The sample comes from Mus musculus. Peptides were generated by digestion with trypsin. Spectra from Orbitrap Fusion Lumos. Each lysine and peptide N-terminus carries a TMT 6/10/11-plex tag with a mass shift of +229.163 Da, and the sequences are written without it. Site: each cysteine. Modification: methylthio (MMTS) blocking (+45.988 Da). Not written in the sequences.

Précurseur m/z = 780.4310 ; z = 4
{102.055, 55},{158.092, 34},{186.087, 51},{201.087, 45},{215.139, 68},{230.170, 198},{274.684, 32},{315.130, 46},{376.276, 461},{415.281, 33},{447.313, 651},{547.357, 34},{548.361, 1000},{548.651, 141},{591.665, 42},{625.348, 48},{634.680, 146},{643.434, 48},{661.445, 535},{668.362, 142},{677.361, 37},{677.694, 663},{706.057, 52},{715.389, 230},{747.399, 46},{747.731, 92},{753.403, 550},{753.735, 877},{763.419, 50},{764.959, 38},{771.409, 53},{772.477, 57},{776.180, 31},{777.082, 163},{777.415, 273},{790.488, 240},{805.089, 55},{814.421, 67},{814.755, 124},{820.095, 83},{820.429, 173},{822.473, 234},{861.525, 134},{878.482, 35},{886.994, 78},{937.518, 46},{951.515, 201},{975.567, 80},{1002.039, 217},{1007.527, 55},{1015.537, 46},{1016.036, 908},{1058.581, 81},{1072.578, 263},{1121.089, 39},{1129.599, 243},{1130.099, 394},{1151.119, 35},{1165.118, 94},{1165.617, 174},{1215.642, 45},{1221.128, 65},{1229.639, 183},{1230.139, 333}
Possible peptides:
1) IKELTERAEDEEEINAELTAK (0.99)
PTMs: only the fixed ones; Elemental formula: C126[13C]12H231N30[15N]3O47; Precursor mass error: -2.1 ppm; Backbone bonds with an ion: 13 of 20; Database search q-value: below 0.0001; Neutral mass: 3117.695 Da
Marked peaks:
{102.055, 55} "immonium E",{158.092, 34} "int(NA-CO)",{186.087, 51} "int(NA)",{201.087, 45} "int(AE)",{215.139, 68} "int(LT)",{230.170, 198} "tag ion",{274.684, 32} "y3^2",{315.130, 46} "int(NAE)",{376.276, 461} "y1",{415.281, 33} "b3^2",{447.313, 651} "y2",{547.357, 34} "?",{548.361, 1000} "y3",{548.651, 141} "b10^3",{591.665, 42} "b11^3",{625.348, 48} "?",{634.680, 146} "b12^3",{643.434, 48} "y4-H2O",{661.445, 535} "y4",{668.362, 142} "?",{677.361, 37} "?",{677.694, 663} "b13^3",{706.057, 52} "?",{715.389, 230} "b14^3",{747.399, 46} "?",{747.731, 92} "?",{753.403, 550} "b15^3",{753.735, 877} "b15^3 13C",{763.419, 50} "?",{764.959, 38} "b9^2",{771.409, 53} "?",{772.477, 57} "y5-H2O",{776.180, 31} "prec-NH3^4",{777.082, 163} "b16^3",{777.415, 273} "b16^3 13C",{790.488, 240} "y5",{805.089, 55} "?",{814.421, 67} "?",{814.755, 124} "?",{820.095, 83} "b17^3",{820.429, 173} "b17^3 13C",{822.473, 234} "b10^2",{861.525, 134} "y6",{878.482, 35} "b11-NH3^2",{886.994, 78} "b11^2",{937.518, 46} "?",{951.515, 201} "b12^2",{975.567, 80} "y7",{1002.039, 217} "?",{1007.527, 55} "b13-NH3^2",{1015.537, 46} "?",{1016.036, 908} "b13^2",{1058.581, 81} "?",{1072.578, 263} "b14^2",{1121.089, 39} "b15-NH3^2",{1129.599, 243} "b15^2",{1130.099, 394} "b15^2 13C",{1151.119, 35} "?",{1165.118, 94} "b16^2",{1165.617, 174} "b16^2 13C",{1215.642, 45} "?",{1221.128, 65} "b17-NH3^2",{1229.639, 183} "b17^2",{1230.139, 333} "b17^2 13C"